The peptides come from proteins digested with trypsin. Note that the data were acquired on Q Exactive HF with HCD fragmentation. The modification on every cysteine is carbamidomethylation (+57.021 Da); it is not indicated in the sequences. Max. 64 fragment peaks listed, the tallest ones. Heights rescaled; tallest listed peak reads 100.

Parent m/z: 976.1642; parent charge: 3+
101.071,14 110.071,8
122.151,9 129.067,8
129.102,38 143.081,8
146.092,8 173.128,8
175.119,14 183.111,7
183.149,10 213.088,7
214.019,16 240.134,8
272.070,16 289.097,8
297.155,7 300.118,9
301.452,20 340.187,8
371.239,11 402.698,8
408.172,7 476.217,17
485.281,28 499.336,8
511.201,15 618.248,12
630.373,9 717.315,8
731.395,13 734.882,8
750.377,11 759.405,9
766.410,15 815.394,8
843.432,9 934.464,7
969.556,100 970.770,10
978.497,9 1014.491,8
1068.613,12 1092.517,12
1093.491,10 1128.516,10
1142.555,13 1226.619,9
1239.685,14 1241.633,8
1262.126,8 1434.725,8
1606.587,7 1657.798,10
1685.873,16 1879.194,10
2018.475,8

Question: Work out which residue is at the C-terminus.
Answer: Arginine, symbol R.

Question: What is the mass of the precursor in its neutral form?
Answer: 2925.471 Da, the result of (m/z minus 1.00728) times 3.

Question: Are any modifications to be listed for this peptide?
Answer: Nope.

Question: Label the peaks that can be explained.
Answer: y8 = 969.556, y8 2+ = 485.281, b4 = 476.217, y15 = 1685.873, imm Q = 101.071, y1 = 175.119, y11 = 1239.685, y9 = 1068.613, int PDSFGN = 618.248, y3 = 371.239, b10 = 1128.516, int PDS = 300.118, y6 = 759.405, y5 = 630.373, y15 2+ = 843.432, b11 = 1241.633, b7 = 815.394, b9 = 1014.491, int EPL = 340.187, y4 = 499.336

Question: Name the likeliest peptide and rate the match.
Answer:
1. SMKEPLEAQNIPDSFGNVPLEMKPVR (near certain, 99%)